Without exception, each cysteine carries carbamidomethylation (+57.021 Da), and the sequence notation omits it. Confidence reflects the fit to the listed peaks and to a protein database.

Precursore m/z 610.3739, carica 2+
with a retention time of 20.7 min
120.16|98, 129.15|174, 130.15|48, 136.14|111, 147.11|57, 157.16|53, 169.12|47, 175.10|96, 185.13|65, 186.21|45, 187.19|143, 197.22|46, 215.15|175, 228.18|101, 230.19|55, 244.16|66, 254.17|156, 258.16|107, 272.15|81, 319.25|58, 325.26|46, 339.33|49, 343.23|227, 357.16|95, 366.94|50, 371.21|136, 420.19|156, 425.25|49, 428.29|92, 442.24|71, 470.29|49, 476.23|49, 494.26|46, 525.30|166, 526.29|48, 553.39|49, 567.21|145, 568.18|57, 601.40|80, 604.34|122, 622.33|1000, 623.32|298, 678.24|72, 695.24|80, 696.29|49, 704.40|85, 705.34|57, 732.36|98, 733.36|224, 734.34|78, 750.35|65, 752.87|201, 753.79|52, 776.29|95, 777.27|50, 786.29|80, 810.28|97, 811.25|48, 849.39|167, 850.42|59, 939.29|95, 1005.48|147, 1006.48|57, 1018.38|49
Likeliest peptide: LTGVVQPPPLAK (99%)
Modifications: none
Formula: C57H98N14O15
Intensity explained: 61%
Backbone bonds with an ion: 8 of 11
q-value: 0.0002
Organism: Drosophila melanogaster
Order not fixed by the main ion series: L1-T2, P9-A11
Assignments:
- y1, 147.11
- y4, 428.29
- y5, 525.30
- y6, 622.33
- y7, 750.35
- y8, 849.39
- y8(2+), 425.25
- y10, 1005.48
- b2, 215.15
- b3, 272.15
- b4, 371.21
- b5, 470.29
- b7, 695.24
- y1-H2O, 129.15
- y6-H2O, 604.34
- y7-H2O, 732.36
- y7-NH3, 733.36
- b2-H2O, 197.22
- b3-H2O, 254.17
- a2, 187.19
- a3, 244.16
- a4, 343.23
- a5, 442.24
- parent-H2O(2+), 601.40
- y5 13C, 526.29
- y6 13C, 623.32
- y7-NH3 13C, 734.34
- y8 13C, 850.42
- y10 13C, 1006.48

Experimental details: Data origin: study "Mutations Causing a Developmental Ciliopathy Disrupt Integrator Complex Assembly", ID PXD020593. Organisms in this study: Drosophila melanogaster and Homo sapiens. Nuclear extracts, anti-FLAG agarose immunoprecipitation, S-Trap digestion with trypsin; nanoLC-MS/MS on C18 PepMap column, Orbitrap Fusion, positive mode top-speed DDA with ion-trap CID MS/MS, label free. The proteins had been digested by trypsin. Recorded on Orbitrap Fusion. Low-resolution MS/MS; allow 0.5 m/z on fragment masses.